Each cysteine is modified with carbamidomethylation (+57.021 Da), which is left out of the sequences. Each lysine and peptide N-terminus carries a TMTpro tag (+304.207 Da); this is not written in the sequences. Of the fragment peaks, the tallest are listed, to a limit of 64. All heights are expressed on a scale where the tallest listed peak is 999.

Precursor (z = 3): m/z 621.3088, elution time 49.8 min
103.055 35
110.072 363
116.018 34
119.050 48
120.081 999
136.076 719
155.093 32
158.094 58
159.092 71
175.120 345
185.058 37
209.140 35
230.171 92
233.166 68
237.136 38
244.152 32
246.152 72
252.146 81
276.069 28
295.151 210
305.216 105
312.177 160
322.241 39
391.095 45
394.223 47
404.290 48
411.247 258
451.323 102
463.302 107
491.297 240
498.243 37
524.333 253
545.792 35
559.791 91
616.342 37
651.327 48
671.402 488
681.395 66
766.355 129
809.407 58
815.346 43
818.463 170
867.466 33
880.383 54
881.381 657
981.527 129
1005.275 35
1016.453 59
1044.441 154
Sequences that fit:
1) WCDDYFFIVHR, confident, 99%
Mods: only the fixed ones | Error: +5.6 ppm | Explained intensity: 83% | Bond coverage: 10 of 10 | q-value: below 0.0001 | Protein: Oxygen-dependent coproporphyrinogen-III oxidase, mitochondrial (Cpox, P36552) | Position in protein: 307-317 | Organism: Mus musculus | Neutral mass: 1860.905 Da
Fragment matches: 120.081 (immonium F); 136.076 (immonium Y); 881.381 (b4); 671.402 (y5); 110.072 (immonium H); 175.120 (y1); 411.247 (y3); 524.333 (y4); 491.297 (b1); 295.151 (y2-NH3); 818.463 (y6); 312.177 (y2); 1044.441 (b5); 981.527 (y7); 766.355 (b3); 463.302 (a1); 305.216 (whole tag); 159.092 (immonium W); 1016.453 (a5); 158.094 (y1-NH3); 651.327 (b2); 394.223 (y3-NH3); 391.095 (internal-CDD); 237.136 (internal-VH); 209.140 (internal-VH-CO)

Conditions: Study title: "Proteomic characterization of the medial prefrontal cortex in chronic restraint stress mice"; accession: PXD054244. The sample was prepared from Mus musculus. Sample conditions: material: medial prefrontal cortex. The digestion used trypsin. The instrument used was Orbitrap Fusion Lumos.